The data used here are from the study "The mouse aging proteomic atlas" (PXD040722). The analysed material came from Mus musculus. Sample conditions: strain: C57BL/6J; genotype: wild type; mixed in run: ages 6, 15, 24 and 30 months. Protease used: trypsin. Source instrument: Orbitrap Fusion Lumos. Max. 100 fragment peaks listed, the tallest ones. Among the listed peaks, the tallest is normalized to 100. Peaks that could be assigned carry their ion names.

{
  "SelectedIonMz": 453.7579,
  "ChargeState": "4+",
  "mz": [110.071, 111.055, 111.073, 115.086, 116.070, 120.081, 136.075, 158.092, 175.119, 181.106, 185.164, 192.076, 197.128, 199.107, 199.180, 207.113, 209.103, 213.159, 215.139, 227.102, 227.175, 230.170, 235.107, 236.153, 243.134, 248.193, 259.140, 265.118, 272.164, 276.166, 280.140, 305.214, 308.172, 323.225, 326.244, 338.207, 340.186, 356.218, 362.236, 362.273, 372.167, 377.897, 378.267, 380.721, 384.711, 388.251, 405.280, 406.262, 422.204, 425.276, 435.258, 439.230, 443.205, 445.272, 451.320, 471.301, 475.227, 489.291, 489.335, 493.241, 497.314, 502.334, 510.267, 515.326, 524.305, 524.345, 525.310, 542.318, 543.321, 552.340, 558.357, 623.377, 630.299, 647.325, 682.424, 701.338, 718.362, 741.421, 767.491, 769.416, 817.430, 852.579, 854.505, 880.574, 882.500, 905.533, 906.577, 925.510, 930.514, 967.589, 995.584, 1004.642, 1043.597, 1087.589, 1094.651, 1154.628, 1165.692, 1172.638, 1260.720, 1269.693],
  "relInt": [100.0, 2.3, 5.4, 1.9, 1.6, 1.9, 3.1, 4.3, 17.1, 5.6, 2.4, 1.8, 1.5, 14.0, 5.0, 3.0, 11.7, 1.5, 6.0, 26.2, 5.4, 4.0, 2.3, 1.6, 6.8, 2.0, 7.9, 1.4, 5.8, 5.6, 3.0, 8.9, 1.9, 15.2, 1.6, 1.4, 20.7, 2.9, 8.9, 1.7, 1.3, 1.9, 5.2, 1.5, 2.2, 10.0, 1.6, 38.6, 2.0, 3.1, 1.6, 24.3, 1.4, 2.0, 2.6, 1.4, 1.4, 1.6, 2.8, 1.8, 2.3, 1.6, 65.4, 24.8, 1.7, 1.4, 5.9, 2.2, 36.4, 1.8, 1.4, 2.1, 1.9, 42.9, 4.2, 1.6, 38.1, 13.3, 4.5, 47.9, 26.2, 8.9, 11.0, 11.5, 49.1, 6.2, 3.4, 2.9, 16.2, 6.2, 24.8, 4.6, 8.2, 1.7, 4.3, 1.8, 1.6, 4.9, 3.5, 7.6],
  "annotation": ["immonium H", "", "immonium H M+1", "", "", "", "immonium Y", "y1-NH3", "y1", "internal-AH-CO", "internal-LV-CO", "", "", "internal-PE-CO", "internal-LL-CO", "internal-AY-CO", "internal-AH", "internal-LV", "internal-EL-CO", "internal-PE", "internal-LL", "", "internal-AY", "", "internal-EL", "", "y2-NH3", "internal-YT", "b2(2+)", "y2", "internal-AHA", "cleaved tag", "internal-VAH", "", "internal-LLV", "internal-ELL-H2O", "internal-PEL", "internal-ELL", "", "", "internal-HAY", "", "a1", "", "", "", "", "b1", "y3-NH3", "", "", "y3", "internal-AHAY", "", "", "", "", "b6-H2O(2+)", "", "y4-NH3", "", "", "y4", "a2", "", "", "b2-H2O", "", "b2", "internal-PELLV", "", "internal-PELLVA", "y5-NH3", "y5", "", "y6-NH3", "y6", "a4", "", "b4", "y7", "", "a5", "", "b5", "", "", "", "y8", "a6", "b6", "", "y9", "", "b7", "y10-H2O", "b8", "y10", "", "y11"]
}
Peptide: (tmtpro)-THPELLVAHAYTR - 99%
Modifications: a TMTpro tag on the N-terminus; Molecular formula: C76[13C]7H131N21[15N]2O22; Precursor mass error: +0.6 ppm; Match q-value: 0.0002; Protein's organism: Mus musculus; Precursor neutral mass: 1811.002 Da